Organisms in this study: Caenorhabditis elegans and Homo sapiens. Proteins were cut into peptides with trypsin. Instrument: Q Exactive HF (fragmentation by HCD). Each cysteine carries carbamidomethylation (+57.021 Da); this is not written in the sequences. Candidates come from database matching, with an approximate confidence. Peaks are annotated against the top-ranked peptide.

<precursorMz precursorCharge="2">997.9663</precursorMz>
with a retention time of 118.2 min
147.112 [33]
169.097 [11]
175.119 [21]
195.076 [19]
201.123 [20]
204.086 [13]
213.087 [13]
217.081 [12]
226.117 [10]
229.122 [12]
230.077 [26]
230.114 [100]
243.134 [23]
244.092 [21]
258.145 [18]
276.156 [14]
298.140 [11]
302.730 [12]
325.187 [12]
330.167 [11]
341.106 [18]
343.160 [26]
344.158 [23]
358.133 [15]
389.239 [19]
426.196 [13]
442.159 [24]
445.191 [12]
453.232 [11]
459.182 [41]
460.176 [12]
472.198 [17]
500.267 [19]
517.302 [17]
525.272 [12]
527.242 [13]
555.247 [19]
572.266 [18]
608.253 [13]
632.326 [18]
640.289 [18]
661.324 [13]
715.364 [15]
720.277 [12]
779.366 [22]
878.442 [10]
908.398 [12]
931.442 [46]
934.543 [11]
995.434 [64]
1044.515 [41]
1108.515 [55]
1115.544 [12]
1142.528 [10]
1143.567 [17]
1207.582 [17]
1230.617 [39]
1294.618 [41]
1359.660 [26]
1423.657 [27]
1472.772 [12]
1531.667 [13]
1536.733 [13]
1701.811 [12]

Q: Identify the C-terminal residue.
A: Residue: lysine (K).

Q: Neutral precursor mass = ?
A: Using (m/z − 1.00728) × 2, the mass is 1993.918 Da.

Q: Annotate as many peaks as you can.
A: y_1 (147.112), y_2 (276.156), y_3 (389.239), y_4 (517.302), y_5 (632.326), y_6 (779.366), y_7 (908.398), y_8 (995.434), y_9 (1108.515), y_10 (1207.582), y_11 (1294.618), y_12 (1423.657), y_13 (1536.733), b_2 (230.114), b_3 (344.158), b_4 (459.182), b_5 (572.266), y_2-H2O (258.145), y_4-NH3 (500.267), y_6-CH4SO (715.364), y_9-CH4SO (1044.515), y_11-CH4SO (1230.617), y_12-CH4SO (1359.660), y_15-CH4SO (1701.811), b_2-NH3 (213.087), b_4-NH3 (442.159), b_5-NH3 (555.247), IS internal (201.123), ES internal (217.081), ND internal (230.077), LE internal (243.134), DQ internal (244.092), LES internal (330.167), NDL internal (343.160), QND internal (358.133), DLES internal (445.191)

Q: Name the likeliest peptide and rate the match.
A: TQNDLESVISEM(+15.99)DQLEK
Assignment confidence: confident
Runners-up: none close